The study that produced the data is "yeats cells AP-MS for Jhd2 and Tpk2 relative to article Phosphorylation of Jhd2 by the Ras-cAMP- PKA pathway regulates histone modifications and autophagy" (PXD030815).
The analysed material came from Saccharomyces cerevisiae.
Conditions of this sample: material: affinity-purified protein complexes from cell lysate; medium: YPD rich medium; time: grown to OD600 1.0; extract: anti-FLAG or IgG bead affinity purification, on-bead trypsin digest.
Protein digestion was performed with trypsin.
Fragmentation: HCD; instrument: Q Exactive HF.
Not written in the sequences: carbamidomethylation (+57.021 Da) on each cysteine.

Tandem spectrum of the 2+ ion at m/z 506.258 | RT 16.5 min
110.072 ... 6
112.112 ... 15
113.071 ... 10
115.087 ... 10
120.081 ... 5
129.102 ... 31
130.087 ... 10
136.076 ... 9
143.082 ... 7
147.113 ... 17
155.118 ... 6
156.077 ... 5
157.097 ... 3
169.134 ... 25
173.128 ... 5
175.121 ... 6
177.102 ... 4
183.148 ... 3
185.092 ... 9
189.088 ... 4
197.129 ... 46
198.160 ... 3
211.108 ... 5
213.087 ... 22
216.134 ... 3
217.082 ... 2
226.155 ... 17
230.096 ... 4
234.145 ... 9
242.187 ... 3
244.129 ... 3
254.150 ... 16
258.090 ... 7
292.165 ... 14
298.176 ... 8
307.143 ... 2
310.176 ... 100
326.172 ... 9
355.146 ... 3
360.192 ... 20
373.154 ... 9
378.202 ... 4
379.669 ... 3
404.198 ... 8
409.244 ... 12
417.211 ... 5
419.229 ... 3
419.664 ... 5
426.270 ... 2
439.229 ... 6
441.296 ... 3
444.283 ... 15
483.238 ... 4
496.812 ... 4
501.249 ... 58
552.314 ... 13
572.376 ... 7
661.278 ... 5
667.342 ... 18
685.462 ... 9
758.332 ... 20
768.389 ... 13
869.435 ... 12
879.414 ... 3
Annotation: {"y1 +R": 175.121, "y3 +TY": 439.229, "y4 +L": 552.314, "y5 +D": 667.342, "y6 +T": 768.389, "y7 +T": 869.435, "b2 +AA": 143.082, "b3 +T": 244.129, "a2": 115.087, "a3": 216.134, "imm. Y": 136.076}
Sequences that fit:
1. AATTDLTYR, 90%
Calculated monoisotopic mass: 1010.5033 Da | Share of listed intensity explained: 14% | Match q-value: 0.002 | Protein match: Transcriptional modulator WTM1 (WTM1, Q12363) | Organism: Saccharomyces cerevisiae | Measured neutral mass: 1010.501 Da | Specificity: one end was not made by the enzyme